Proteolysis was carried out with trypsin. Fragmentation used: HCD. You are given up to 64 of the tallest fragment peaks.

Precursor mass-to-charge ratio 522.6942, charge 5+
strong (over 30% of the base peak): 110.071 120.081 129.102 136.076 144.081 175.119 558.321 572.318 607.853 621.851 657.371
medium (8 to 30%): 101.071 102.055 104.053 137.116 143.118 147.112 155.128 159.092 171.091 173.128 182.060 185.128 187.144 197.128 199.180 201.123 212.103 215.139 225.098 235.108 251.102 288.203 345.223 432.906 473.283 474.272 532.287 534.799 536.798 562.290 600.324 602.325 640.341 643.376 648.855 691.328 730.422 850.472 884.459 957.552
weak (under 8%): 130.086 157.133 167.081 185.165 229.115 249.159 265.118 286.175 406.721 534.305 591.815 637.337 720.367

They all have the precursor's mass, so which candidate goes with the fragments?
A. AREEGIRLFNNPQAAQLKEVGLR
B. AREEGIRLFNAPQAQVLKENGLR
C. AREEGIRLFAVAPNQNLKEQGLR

AREEGIRLFAVAPNQNLKEQGLR (C). Matched b and y fragment ions: 5 for A, 5 for B and 15 for C.

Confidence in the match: 99%
Peak identities: b(10)^2 = 572.318; F immonium = 120.081; b(11)^2 = 621.851; b(12)^2 = 657.371; y(1) = 175.119; y(11)^2 = 648.855; y(5) = 602.325; E immonium = 102.055; b(9)^2 = 536.798; y(6) = 730.422; y(10)^2 = 600.324; y(4) = 473.283; y(11)-NH3^2 = 640.341; Q immonium = 101.071; y(11)^3 = 432.906; y(9)-NH3^2 = 534.799; y(8) = 957.552; b(4)-NH3^2 = 235.108; y(2) = 288.203; y(3) = 345.223; b(7)^2 = 406.721; y(9)-H2O^2 = 534.305; y(10)-NH3^2 = 591.815